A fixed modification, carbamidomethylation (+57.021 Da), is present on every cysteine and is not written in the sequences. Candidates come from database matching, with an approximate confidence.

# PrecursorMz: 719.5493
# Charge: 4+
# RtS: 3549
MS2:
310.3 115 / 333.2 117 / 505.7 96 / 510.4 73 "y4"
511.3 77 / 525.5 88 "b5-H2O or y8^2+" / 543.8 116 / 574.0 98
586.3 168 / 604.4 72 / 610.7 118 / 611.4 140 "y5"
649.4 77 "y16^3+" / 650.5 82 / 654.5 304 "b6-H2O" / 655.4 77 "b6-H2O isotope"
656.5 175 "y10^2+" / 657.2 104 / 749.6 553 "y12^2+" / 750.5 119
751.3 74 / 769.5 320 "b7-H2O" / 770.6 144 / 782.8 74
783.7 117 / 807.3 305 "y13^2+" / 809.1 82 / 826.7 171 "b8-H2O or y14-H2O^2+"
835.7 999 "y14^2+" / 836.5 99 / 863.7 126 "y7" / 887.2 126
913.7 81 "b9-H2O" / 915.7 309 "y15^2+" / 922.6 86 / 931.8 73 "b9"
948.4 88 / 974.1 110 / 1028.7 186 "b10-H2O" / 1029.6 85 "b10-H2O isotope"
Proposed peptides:
1. EVVKSEDGSDCGDADFDWDHTFSTR (90%)
Mods: only the fixed ones; Monoisotopic mass: 2874.1675 Da; Precursor mass error: +0.2 ppm; Explained intensity: 64%; Bonds covered: 9 of 24; Precursor neutral mass: 2874.168 Da; Order taken from the database: E1-S9, A14-D15, F16-W18, D19-H20, F22-R25

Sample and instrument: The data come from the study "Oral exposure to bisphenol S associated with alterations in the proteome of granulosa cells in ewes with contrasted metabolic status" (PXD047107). Taxonomy: Ovis aries. Sample conditions: strain: Ile-de-France; material: granulosa cells from preovulatory follicles; fraction: gel band 2. Proteolysis was carried out with trypsin. The instrument in this experiment was LTQ Orbitrap Velos. MS2 resolution: low (0.5 m/z tolerance).